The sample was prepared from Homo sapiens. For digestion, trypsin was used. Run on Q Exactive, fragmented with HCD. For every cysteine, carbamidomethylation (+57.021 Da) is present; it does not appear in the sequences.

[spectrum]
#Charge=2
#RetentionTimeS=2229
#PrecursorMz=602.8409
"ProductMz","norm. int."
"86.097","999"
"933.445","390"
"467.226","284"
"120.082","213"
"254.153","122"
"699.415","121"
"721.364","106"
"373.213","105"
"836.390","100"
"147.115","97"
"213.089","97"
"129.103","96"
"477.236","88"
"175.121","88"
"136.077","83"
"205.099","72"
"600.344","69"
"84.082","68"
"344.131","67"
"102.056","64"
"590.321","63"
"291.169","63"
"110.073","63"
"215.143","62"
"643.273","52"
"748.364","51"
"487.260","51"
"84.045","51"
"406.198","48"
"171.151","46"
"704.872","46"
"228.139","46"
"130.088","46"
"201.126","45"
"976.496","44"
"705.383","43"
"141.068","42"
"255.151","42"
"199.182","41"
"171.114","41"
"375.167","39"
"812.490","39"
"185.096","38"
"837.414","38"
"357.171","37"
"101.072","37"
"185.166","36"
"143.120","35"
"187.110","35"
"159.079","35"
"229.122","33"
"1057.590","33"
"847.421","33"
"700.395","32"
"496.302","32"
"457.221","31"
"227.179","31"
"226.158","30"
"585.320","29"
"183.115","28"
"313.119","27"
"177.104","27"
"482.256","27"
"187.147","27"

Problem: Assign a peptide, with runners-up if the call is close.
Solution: FGSTIVINPEK, 99%

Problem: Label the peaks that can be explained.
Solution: 84.045 Imm-E-H2O | 84.082 Imm-K-NH3 | 86.097 Imm-L/I | 102.056 Imm-E | 120.082 Imm-F | 129.103 y1-H2O | 130.088 y1-NH3 | 147.115 y1 | 177.104 a2 | 205.099 b2 | 373.213 y3 | 375.167 b4-H2O | 487.260 y4 | 600.344 y5 | 699.415 y6 | 700.395 b7-H2O | 812.490 y7 | 1057.590 y10

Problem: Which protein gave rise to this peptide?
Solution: Cullin-4B (CUL4B, Q13620), residues 501 to 511.